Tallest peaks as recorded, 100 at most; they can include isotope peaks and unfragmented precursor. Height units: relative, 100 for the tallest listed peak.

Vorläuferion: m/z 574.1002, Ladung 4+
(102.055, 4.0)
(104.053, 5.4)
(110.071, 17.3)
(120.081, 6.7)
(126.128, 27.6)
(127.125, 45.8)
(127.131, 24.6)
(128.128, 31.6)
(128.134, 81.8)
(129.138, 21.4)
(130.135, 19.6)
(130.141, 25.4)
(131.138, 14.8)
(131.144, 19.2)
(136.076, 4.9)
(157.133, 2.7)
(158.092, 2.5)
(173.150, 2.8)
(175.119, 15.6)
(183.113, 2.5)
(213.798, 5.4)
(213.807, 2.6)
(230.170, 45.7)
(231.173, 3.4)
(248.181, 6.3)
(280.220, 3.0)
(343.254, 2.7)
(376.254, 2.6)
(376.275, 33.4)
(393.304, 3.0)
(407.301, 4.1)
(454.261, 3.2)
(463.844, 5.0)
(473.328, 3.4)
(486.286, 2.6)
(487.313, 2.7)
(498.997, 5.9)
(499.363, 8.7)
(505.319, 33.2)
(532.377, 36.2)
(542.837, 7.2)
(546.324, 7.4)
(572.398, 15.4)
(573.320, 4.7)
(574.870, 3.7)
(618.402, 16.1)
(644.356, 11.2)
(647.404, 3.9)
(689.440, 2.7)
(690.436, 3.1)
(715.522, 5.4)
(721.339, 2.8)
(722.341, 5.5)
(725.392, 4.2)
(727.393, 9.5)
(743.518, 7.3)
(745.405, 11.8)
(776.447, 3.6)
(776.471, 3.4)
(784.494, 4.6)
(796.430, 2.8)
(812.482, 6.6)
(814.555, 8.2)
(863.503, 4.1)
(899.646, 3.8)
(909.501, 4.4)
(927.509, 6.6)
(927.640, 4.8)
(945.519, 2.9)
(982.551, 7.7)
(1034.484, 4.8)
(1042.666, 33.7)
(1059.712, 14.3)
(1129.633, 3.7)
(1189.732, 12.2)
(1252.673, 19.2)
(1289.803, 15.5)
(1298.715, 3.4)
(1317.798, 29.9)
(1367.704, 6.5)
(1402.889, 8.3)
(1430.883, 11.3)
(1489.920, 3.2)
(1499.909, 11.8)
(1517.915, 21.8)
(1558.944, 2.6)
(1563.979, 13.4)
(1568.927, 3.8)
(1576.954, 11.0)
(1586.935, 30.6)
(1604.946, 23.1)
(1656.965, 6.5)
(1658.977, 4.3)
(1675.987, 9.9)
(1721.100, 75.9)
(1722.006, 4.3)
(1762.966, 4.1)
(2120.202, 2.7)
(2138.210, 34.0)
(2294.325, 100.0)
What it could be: {"(tmt)-K(tmt)K(tmt)DEELSSALEK(tmt)": 0.99}
Calculated mass: 2292.3712 Da
Error: +0.2 ppm
Bonds covered: 8 of 11
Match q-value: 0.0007
Protein match: Tumor susceptibility gene 101 protein (TSG101, Q99816)
Taxon: Homo sapiens
Observed mass: 2292.372 Da
Assigned peaks: y1 376.275 | y2 505.319 | y3 618.402 | y4 689.440 | y5 776.471 | y6 863.503 | b3 1059.712 | b5 1317.798 | b6 1430.883 | b7 1517.915 | b8 1604.946 | b9 1675.987 | y2-H2O 487.313 | b2-H2O 2+ 463.844 | b7-H2O 1499.909 | b8-H2O 1586.935 | a5 1289.803 | a6 1402.889 | a7 1489.920 | a8 1576.954 | imm(E) 102.055 | cleaved tag 230.170 | tag reporter 126.128 | tag reporter 127.125 | tag reporter 127.131 | tag reporter 128.128 | tag reporter 128.134 | tag reporter 129.138 | tag reporter 130.135 | tag reporter 130.141 | tag reporter 131.138 | tag reporter 131.144 | cleaved tag M+1 231.173

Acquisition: This sample is of Homo sapiens origin. Proteolytic enzyme: trypsin. Data acquired on Q Exactive HF-X. Multiply charged fragments may be listed at their singly charged m/z, since the data were charge-deconvoluted.